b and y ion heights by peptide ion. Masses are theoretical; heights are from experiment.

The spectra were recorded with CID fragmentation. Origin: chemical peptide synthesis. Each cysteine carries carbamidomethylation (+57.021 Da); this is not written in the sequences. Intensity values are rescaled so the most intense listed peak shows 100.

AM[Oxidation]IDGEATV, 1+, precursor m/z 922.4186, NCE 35
```
290.1711(1.0) (y3)
332.1638(2.0) (b3)
447.1908(6.0) (b4)
476.2351(2.0) (y5)
504.2122(3.0) (b5)
591.2620(16.0) (y6)
633.2549(34.0) (b6)
704.3461(81.0) (y7)
805.3397(100.0) (b8)
851.3815(4.0) (y8)
```

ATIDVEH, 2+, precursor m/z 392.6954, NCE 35
```
156.0768(1.5) (y1)
173.0921(23.5) (b2)
285.1194(1.5) (y2)
286.1761(2.9) (b3)
306.6530(16.2) (y5(2+))
357.1768(8.8) (y6(2+))
384.1878(100.0) (y3)
401.2031(2.9) (b4)
499.2147(30.9) (y4)
500.2715(7.4) (b5)
612.2988(70.6) (y5)
713.3464(1.5) (y6)
```

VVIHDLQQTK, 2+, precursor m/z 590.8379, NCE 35
```
199.1441(7.0) (b2)
248.1605(3.0) (y2)
312.2282(2.0) (b3)
366.6980(2.0) (y6(2+))
376.2191(2.0) (y3)
435.2274(37.0) (y7(2+))
449.2871(8.0) (b4)
491.7694(100.0) (y8(2+))
504.2776(5.0) (y4)
517.7851(1.0) (b9(2+))
541.3036(12.0) (y9(2+))
564.3140(12.0) (b5)
617.3617(13.0) (y5)
677.3981(5.0) (b6)
732.3887(37.0) (y6)
805.4567(7.0) (b7)
869.4476(38.0) (y7)
933.5153(7.0) (b8)
982.5316(20.0) (y8)
1034.5629(6.0) (b9)
```

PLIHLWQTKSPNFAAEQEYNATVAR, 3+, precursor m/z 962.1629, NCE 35
```
324.2282(3.0) (b3)
345.2245(7.0) (y3)
446.2722(11.0) (y4)
461.2871(13.0) (b4)
462.2327(3.0) (y8(2+))
495.2820(2.0) (b8(2+))
517.3093(17.0) (y5)
526.2620(2.0) (y9(2+))
559.3295(2.0) (b9(2+))
574.3712(26.0) (b5)
590.7833(1.0) (y10(2+))
602.8455(8.0) (b10(2+))
626.3018(1.0) (y11(2+))
631.3522(29.0) (y6)
651.3719(2.0) (b11(2+))
708.3933(7.0) (b12(2+))
735.3546(5.0) (y13(2+))
760.4504(27.0) (b6)
781.9276(19.0) (b13(2+))
792.3761(4.0) (y14(2+))
794.4155(60.0) (y7)
817.4461(41.0) (b14(2+))
840.9025(30.0) (y15(2+))
852.9647(41.0) (b15(2+))
884.4185(20.0) (y16(2+))
888.5090(31.0) (b7)
917.4860(66.0) (b16(2+))
923.4581(44.0) (y8)
948.4659(13.0) (y17(2+))
981.5153(23.0) (b17(2+))
989.5567(22.0) (b8)
998.9898(22.0) (y18(2+))
1046.0365(57.0) (b18(2+))
1051.5167(58.0) (y9)
1063.0190(21.0) (y19(2+))
1117.6517(20.0) (b9)
1127.5682(29.0) (b19(2+))
1156.0587(100.0) (y20(2+))
1180.5593(49.0) (y10)
1184.5897(19.0) (b20(2+))
1204.6837(16.0) (b10)
1212.6007(43.0) (y21(2+))
1220.1083(22.0) (b21(2+))
1251.5964(63.0) (y11)
1270.6321(12.0) (b22(2+))
1281.1302(40.0) (y22(2+))
1301.7365(2.0) (b11)
1320.1663(19.0) (b23(2+))
1322.6335(29.0) (y12)
1337.6722(11.0) (y23(2+))
1355.6848(11.0) (b24(2+))
1415.7794(4.0) (b12)
1469.7019(8.0) (y13)
1562.8478(3.0) (b13)
1583.7449(1.0) (y14)
1633.8849(2.0) (b14)
1680.7976(11.0) (y15)
1704.9220(2.0) (b15)
1767.8297(5.0) (y16)
1833.9646(1.0) (b16)
```

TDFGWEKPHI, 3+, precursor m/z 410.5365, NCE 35
```
217.0819(14.7) (b2)
269.1608(100.0) (y2)
364.1503(6.7) (b3)
366.2136(2.7) (y3)
433.7296(10.7) (y7(2+))
494.3085(1.3) (y4)
507.2638(84.0) (y8(2+))
549.7538(9.3) (b9(2+))
564.7773(21.3) (y9(2+))
```

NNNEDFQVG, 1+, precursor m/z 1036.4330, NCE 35
```
450.2347(1.0) (y4)
472.1786(6.1) (b4)
587.2056(9.1) (b5)
694.3043(2.0) (y6)
734.2740(16.2) (b6)
808.3472(3.0) (y7)
862.3326(38.4) (b7)
961.4010(100.0) (b8)
```

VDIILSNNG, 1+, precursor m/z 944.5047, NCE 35
```
328.1867(4.0) (b3)
391.1572(7.0) (y4)
441.2708(16.0) (b4)
504.2412(29.0) (y5)
554.3548(49.0) (b5)
617.3253(16.0) (y6)
641.3868(26.0) (b6)
730.4094(2.0) (y7)
755.4298(33.0) (b7)
845.4363(7.0) (y8)
869.4727(100.0) (b8)
```

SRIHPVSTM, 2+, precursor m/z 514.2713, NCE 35
```
150.0583(2.0) (y1)
244.1404(2.0) (b2)
251.1060(7.0) (y2)
296.1717(3.0) (b5(2+))
338.1380(8.0) (y3)
345.7059(32.0) (b6(2+))
357.2245(3.0) (b3)
389.2219(20.0) (b7(2+))
439.7458(22.0) (b8(2+))
494.2834(100.0) (b4)
534.2592(56.0) (y5)
591.3362(2.0) (b5)
671.3181(3.0) (y6)
690.4045(46.0) (b6)
777.4366(8.0) (b7)
784.4022(2.0) (y7)
878.4843(2.0) (b8)
```

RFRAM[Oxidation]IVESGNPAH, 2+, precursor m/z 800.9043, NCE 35
```
324.1666(15.4) (y3)
460.2779(15.4) (b3)
510.2764(7.7) (b8(2+))
582.2631(69.2) (y6)
639.3246(30.8) (b11(2+))
687.8510(15.4) (b12(2+))
711.3057(30.8) (y7)
723.3695(100.0) (b13(2+))
791.4345(53.9) (b6)
1019.5455(46.1) (b8)
```

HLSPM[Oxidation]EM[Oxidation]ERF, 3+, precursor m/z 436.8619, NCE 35
```
166.0863(42.8) (y1)
226.1186(7.1) (y3(2+))
291.6389(92.9) (b5(2+))
299.6363(21.4) (y4(2+))
322.1874(42.8) (y2)
338.1823(64.3) (b3)
356.1602(57.1) (b6(2+))
364.1576(28.6) (y5(2+))
429.6779(57.1) (b7(2+))
451.2299(100.0) (y3)
486.2017(57.1) (y7(2+))
494.1992(14.3) (b8(2+))
529.7177(21.4) (y8(2+))
572.2497(100.0) (b9(2+))
582.2704(57.1) (b5)
598.2654(64.3) (y4)
711.3130(14.3) (b6)
727.3079(71.4) (y5)
```

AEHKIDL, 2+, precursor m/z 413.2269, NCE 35
```
132.1019(4.0) (y1)
201.0870(19.0) (b2)
247.1288(9.0) (y2)
290.1661(3.0) (b5(2+))
313.1870(100.0) (y5(2+))
338.1459(12.0) (b3)
347.6796(64.0) (b6(2+))
360.2129(3.0) (y3)
377.7083(10.0) (y6(2+))
466.2408(6.0) (b4)
488.3079(14.0) (y4)
579.3250(13.0) (b5)
625.3668(50.0) (y5)
694.3519(10.0) (b6)
```

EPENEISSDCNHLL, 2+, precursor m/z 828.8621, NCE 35
```
356.1452(1.0) (b3)
382.2449(2.0) (y3)
470.1881(1.0) (b4)
496.2878(2.0) (y4)
599.2308(1.0) (b5)
651.2932(3.0) (y11(2+))
656.3185(9.0) (y5)
706.7728(2.0) (b12(2+))
712.3148(3.0) (b6)
715.8145(52.0) (y12(2+))
763.3148(13.0) (b13(2+))
764.3408(6.0) (y13(2+))
771.3454(15.0) (y6)
858.3774(28.0) (y7)
945.4095(100.0) (y8)
1001.4058(1.0) (b9)
1058.4935(32.0) (y9)
1187.5361(5.0) (y10)
1301.5791(2.0) (y11)
```

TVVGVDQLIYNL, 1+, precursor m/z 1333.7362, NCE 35
```
635.3763(22.8) (y5)
699.3672(3.5) (b7)
763.4349(28.1) (y6)
812.4512(61.4) (b8)
878.4618(12.3) (y7)
925.5353(91.2) (b9)
1034.5516(26.3) (y9)
1088.5986(59.7) (b10)
1133.6201(17.5) (y10)
1202.6416(100.0) (b11)
```